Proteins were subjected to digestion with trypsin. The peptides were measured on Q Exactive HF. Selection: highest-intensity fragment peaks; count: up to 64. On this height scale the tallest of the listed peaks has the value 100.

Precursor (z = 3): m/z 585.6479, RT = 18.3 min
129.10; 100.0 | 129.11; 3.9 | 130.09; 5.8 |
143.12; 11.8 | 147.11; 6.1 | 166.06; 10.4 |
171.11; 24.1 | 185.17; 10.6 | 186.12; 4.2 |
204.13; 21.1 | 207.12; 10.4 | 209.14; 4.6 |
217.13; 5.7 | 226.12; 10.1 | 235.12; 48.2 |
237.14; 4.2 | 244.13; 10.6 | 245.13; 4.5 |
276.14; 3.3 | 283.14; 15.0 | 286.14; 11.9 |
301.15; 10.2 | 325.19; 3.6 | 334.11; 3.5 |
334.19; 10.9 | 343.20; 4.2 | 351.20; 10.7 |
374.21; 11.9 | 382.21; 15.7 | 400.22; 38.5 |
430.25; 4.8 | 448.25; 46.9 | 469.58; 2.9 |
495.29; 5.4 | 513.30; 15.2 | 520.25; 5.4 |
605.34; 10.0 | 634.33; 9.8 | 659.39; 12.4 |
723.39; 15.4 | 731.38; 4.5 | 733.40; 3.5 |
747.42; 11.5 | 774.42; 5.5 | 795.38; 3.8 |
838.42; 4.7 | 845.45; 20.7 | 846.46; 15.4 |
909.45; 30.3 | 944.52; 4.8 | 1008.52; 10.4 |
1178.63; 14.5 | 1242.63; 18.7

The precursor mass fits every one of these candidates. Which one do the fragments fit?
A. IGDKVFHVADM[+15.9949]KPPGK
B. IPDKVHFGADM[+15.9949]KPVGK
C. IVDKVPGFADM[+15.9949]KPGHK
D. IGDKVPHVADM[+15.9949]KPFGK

Best fit: D
Matched ions (b and y): 6 for A, 2 for B, 1 for C and 14 for D.

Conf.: secure
What each peak is: 129.10 y1-H2O, 448.25 y4, 400.22 int GDKV, 909.45 y8, 171.11 b2, 204.13 y2, 1242.63 y11, 723.39 y6, 513.30 b5, 1178.63 y11-CH4SO, 659.39 y6-CH4SO, 286.14 b3, 374.21 b7^2, 143.12 a2, 747.42 b7, 334.19 int VPH, 351.20 y3, 1008.52 y9, 301.15 int GDK, 147.11 y1, 130.09 y1-NH3, 774.42 y7-CH4SO, 520.25 int PHVAD, 495.29 b5-H2O, 944.52 y9-CH4SO, 430.25 y4-H2O, 838.42 y7, 343.20 int DKV, 186.12 y2-H2O, 334.11 int ADM[+15.9949]